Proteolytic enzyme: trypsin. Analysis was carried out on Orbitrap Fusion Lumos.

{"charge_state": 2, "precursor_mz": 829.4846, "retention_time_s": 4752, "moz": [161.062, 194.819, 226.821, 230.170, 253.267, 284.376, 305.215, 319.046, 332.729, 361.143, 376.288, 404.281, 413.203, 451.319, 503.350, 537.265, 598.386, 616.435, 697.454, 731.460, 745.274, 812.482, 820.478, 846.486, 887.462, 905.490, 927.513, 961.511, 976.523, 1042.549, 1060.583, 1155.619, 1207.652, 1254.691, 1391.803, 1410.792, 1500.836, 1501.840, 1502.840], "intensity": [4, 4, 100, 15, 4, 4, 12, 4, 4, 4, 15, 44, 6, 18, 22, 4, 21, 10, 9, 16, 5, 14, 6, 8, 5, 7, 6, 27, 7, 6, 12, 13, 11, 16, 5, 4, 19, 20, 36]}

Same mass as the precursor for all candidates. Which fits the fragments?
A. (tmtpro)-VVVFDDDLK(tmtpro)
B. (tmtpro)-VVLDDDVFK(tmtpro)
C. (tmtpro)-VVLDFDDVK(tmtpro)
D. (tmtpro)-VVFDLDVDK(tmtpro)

B fits best.

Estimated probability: 99%
Ions assigned: 451.319 is y(1), 598.386 is y(2), 697.454 is y(3), 812.482 is y(4), 927.513 is y(5), 1155.619 is y(7), 1254.691 is y(8), 404.281 is b(1), 503.350 is b(2), 616.435 is b(3), 731.460 is b(4), 846.486 is b(5), 961.511 is b(6), 1060.583 is b(7), 1207.652 is b(8), 376.288 is a(1), 820.478 is precursor-H2O++, 305.215 is intact tag